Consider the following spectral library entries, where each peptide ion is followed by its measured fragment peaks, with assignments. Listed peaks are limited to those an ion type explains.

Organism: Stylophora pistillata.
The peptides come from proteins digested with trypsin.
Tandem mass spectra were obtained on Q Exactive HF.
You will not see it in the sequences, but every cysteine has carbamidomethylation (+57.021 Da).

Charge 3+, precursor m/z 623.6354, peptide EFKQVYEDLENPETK
1237.57, 7 (y10)
1074.50, 25 (y9)
1056.49, 14 (y9-H2O)
1039.47, 14 (b8)
1021.47, 18 (b8-H2O)
945.45, 46 (y8)
907.42, 4 (b7-NH3)
906.43, 5 (b7-H2O)
830.43, 30 (y7)
795.40, 5 (b6)
777.39, 17 (b6-H2O)
717.34, 71 (y6)
699.33, 11 (y6-H2O)
632.34, 14 (b5)
614.33, 54 (b5-H2O)
588.30, 42 (y5)
533.27, 11 (b4)
515.26, 16 (b4-H2O)
474.26, 75 (y4)
456.24, 9 (y4-H2O)
442.19, 5 (int NPET)
408.14, 12 (int YED)
387.20, 16 (b3-H2O)
377.20, 5 (y3)
356.23, 5 (int KQV)
341.15, 10 (int ENP)
328.15, 12 (int PET)
323.14, 6 (int ENP-H2O)
293.11, 13 (int YE)
265.12, 7 (int YE-CO)
249.12, 11 (a2)
248.16, 25 (y2)
245.08, 7 (int ED)
237.63, 5 (y4++)
229.12, 5 (y4-NH3++)
227.10, 11 (int PE)
227.07, 4 (int ED-H2O)
212.10, 6 (int NP)
147.11, 9 (y1)
136.08, 100 (Y immonium)
129.10, 28 (y1-H2O)
120.08, 8 (F immonium)
102.06, 18 (a1)
Assignment confidence: confident, 99%

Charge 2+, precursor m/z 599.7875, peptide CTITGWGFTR
1038.53, 9 (y9)
937.49, 57 (y8)
919.47, 3 (y8-H2O)
824.40, 100 (y7)
806.39, 3 (y7-H2O)
723.36, 55 (y6)
706.33, 2 (y6-NH3)
666.33, 15 (y5)
590.78, 2 (precursor-H2O++)
480.26, 21 (y4)
476.22, 2 (b4)
463.23, 3 (y4-NH3)
458.20, 2 (b4-H2O)
423.23, 3 (y3)
406.21, 2 (y3-NH3)
375.17, 8 (b3)
357.16, 19 (b3-H2O)
347.17, 3 (a3)
276.17, 3 (y2)
262.09, 39 (b2)
259.14, 4 (y2-NH3)
244.11, 2 (int GW)
244.07, 42 (b2-H2O)
234.09, 37 (a2)
215.14, 5 (int TI)
187.14, 5 (int TI-CO)
175.12, 10 (y1)
159.09, 3 (W immonium)
133.04, 13 (a1)
Assignment confidence: confident, 99%

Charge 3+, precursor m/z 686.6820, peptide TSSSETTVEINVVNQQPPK
1023.55, 18 (y9)
922.39, 16 (b9)
909.51, 10 (y8)
904.39, 13 (b9-H2O)
810.44, 43 (y7)
775.34, 9 (b8-H2O)
711.38, 41 (y6)
676.28, 7 (b7-H2O)
597.33, 6 (y5)
474.18, 6 (b5-H2O)
452.25, 6 (y4-NH3)
451.26, 5 (y4-H2O)
371.17, 8 (int NQQ)
341.22, 100 (y3)
327.20, 15 (int INV)
323.21, 7 (y3-H2O)
313.19, 7 (int NVV)
258.11, 6 (b3-H2O)
244.16, 22 (y2)
243.13, 6 (int EI)
229.12, 7 (int VE)
228.13, 13 (int IN)
226.15, 7 (y2-H2O)
217.08, 6 (int SE)
215.14, 20 (int EI-CO)
214.12, 22 (int NV)
201.12, 8 (int TV)
200.14, 10 (int IN-CO)
189.09, 10 (b2)
186.12, 10 (int NV-CO)
173.13, 8 (int TV-CO)
171.11, 6 (y3++)
161.09, 8 (a2)
147.11, 10 (y1)
129.10, 11 (y1-H2O)
102.06, 10 (E immonium)
101.07, 6 (Q immonium)
Assignment confidence: confident, 99%

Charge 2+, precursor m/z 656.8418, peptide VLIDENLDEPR
1100.52, 82 (y9)
987.43, 92 (y8)
872.41, 34 (y7)
743.36, 20 (y6)
629.32, 14 (y5)
516.24, 16 (y4)
401.21, 19 (y3)
272.17, 50 (y2)
255.14, 14 (y2-NH3)
213.16, 79 (b2)
185.16, 100 (a2)
175.12, 82 (y1)
158.09, 11 (y1-NH3)
102.06, 25 (E immonium)
Assignment confidence: confident, 99%

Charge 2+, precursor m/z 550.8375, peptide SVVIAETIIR
914.56, 56 (y8)
815.50, 81 (y7)
702.41, 100 (y6)
631.38, 29 (y5)
502.33, 19 (y4)
288.20, 4 (y2)
286.18, 46 (b3)
213.16, 6 (int VI)
187.11, 90 (b2)
185.16, 35 (int VI-CO)
175.12, 30 (y1)
159.11, 87 (a2)
Assignment confidence: confident, 99%